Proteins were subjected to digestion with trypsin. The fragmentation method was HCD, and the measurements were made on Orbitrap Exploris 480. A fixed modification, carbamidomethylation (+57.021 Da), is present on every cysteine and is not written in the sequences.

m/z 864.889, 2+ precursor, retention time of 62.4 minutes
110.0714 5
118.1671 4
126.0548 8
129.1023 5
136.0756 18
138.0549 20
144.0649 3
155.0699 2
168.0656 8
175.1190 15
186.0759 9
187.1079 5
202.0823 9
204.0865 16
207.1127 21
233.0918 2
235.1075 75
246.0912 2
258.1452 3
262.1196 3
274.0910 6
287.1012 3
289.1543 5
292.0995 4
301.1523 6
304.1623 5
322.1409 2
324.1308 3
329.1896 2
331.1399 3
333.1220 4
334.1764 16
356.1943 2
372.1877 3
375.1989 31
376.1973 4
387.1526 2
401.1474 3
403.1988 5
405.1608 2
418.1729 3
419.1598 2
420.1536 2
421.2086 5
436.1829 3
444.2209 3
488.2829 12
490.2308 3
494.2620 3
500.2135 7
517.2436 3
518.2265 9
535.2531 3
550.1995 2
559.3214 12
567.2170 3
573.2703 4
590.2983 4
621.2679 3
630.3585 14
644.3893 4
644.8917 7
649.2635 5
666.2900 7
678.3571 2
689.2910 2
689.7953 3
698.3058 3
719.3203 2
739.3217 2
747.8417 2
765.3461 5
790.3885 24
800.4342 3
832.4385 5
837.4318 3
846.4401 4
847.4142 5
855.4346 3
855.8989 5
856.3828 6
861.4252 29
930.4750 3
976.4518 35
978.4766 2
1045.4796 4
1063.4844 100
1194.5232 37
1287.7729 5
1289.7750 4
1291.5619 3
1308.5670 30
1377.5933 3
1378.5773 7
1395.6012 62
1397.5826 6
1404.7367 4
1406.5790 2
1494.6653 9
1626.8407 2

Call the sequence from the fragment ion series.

In neutral form, the 2+ precursor at m/z 864.889 has a mass of 1727.763 Da.

Here is the y series, read from the C-terminus and starting from water plus a proton (19.018):
y1 175.1190: +156.1012 = R
y2 304.1623: +129.0433 = E
y3 375.1989: +71.0366 = A
y4 488.2829: +113.0840 = L/I
y5 559.3214: +71.0385 = A
y6 630.3585: +71.0371 = A
y7 790.3885: +160.0300 = C(+57.02)
y8 861.4252: +71.0367 = A
y9 976.4518: +115.0266 = D
y10 1063.4844: +87.0326 = S
y11 1194.5232: +131.0388 = M
y12 1308.5670: +114.0438 = N
y13 1395.6012: +87.0342 = S
y14 1494.6653: +99.0641 = V
From the last y ion up to MH+: 234.11 = a gap that may be A + Y, or F + S, or H + P (this step gives no order)

Reading the b ions from the N-terminus, with a proton (1.007) as the start:
b2 235.1075: +234.1002 = a gap that may be A + Y, or F + S, or H + P (this step gives no order)
b3 334.1764: +99.0689 = V
b4 421.2086: +87.0322 = S
b5 535.2531: +114.0445 = N
b6 666.2900: +131.0369 = M

These steps get as far as <gap 234.1002>VSNMSDACAALAER, leaving the gaps open. Mass does not tell L from I, so L stands for either.

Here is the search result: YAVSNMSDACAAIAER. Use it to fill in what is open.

234.1002: YA, 234.100 by calculation
The whole peptide comes to 1727.761 Da, against 1727.763 measured.

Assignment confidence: 99%
Identified fragments: Y immonium (136.0756), y1 (175.1190), internal VS (187.1079), internal SN (202.0823), a2 (207.1127), b2 (235.1075), internal NM (246.0912), internal AVS (258.1452), internal VSN (301.1523), y2 (304.1623), internal SNM (333.1220), b3 (334.1764), internal AVSN (372.1877), y3 (375.1989), b4-H2O (403.1988), internal SNMS (420.1536), b4 (421.2086), y4 (488.2829), b5-H2O (517.2436), b5-NH3 (518.2265), b5 (535.2531), y5 (559.3214), y6 (630.3585), b6-NH3 (649.2635), b6 (666.2900), y13-NH3^2 (689.7953), y13^2 (698.3058), y14-NH3^2 (739.3217), y14^2 (747.8417), y7 (790.3885), precursor-NH3^2 (856.3828), y8 (861.4252), y9 (976.4518), y10-H2O (1045.4796), y10 (1063.4844), y11 (1194.5232), y12 (1308.5670), y13-H2O (1377.5933), y13-NH3 (1378.5773), y13 (1395.6012), y14 (1494.6653)